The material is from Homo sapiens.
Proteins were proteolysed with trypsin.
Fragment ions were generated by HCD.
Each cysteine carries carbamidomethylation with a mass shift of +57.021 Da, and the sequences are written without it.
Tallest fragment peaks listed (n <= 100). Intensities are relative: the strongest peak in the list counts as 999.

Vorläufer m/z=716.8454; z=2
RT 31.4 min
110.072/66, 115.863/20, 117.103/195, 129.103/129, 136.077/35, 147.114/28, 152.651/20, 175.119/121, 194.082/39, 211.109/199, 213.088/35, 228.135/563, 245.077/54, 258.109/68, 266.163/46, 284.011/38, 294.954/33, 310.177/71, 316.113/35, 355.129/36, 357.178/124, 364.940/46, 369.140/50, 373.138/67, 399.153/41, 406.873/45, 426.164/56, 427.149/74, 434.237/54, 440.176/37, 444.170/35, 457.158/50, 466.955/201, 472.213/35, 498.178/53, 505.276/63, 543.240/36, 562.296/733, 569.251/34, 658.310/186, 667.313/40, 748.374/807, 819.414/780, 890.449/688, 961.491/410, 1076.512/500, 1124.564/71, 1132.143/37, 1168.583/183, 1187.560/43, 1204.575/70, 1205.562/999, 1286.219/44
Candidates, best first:
* VQQ[Deamidated]DAAAWGATSAR	confident
PTMs: deamidation on Q3 | Monoisotopic mass: 1431.6743 Da | Organism: Homo sapiens | Measured neutral mass: 1431.676 Da | Residues whose order the peaks leave open: T11-A13
Ion assignments:
175.119: y1
434.237: y4
505.276: y5
562.296: y6
748.374: y7
819.414: y8
890.449: y9
961.491: y10
1076.512: y11
1205.562: y12
667.313: y13^2+
228.135: b2
357.178: b3
543.240: b5
1187.560: y12-H2O
658.310: y13-H2O^2+
211.109: b2-NH3
245.077: Q[Deamidated]D internal
258.109: QQ[Deamidated] internal
316.113: Q[Deamidated]DA internal
373.138: QQ[Deamidated]D internal